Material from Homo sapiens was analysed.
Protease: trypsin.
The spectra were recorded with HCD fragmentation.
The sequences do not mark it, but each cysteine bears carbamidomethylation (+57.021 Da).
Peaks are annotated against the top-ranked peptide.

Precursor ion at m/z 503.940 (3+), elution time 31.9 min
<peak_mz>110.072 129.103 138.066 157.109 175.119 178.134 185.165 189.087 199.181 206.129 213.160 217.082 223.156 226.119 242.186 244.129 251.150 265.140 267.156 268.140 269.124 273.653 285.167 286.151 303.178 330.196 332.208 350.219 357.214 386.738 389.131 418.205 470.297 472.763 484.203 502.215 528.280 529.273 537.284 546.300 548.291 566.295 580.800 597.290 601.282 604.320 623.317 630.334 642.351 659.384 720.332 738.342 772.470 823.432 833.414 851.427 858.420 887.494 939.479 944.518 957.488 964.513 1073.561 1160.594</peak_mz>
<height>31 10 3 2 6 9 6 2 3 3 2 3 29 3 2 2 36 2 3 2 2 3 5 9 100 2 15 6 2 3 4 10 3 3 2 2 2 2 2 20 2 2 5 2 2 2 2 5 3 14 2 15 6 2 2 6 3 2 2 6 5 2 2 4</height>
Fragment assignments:
* 303.178 = y2+
* 251.150 = b2+
* 110.072 = Imm-H
* 223.156 = a2+
* 546.300 = y4+
* 738.342 = b7+
* 332.208 = b3-H2O+
* 659.384 = y5+
* 418.205 = y3+
* 286.151 = y2-NH3+
* 944.518 = y8+
* 175.119 = y1+
* 772.470 = y6+
* 851.427 = b8+
* 185.165 = LV-CO internal
* 350.219 = b3+
* 580.800 = y10++
* 285.167 = y2-H2O+
* 630.334 = y11++
* 1160.594 = y10+
* 389.131 = SEGD internal
* 273.653 = y4++
* 217.082 = SE internal
* 386.738 = y6++
* 470.297 = DLLK internal
* 472.763 = y8++
* 566.295 = b5+
* 330.196 = y5++
* 213.160 = LV internal
* 265.140 = y4-NH3++
* 720.332 = b7-H2O+
* 1073.561 = y9+
* 823.432 = a8+
* 244.129 = KD internal
* 604.320 = b11++
* 157.109 = y1-H2O+
* 623.317 = b6+
* 529.273 = y4-NH3+
* 964.513 = b9+
* 887.494 = y7+
* 537.284 = y9++
* 189.087 = SE-CO internal
* 242.186 = LK internal
* 357.214 = LKD internal
* 833.414 = b8-H2O+
Sequence: HLVSEGDLLKDQR
Est. probability: 0.99
Mods: none
Monoisotopic mass: 1508.7947 Da
Backbone bonds with an ion: 11 of 12
Protein: Serine/threonine-protein kinase 40 (STK40, Q8N2I9)
Position in protein: 222-234
Precursor neutral mass: 1508.798 Da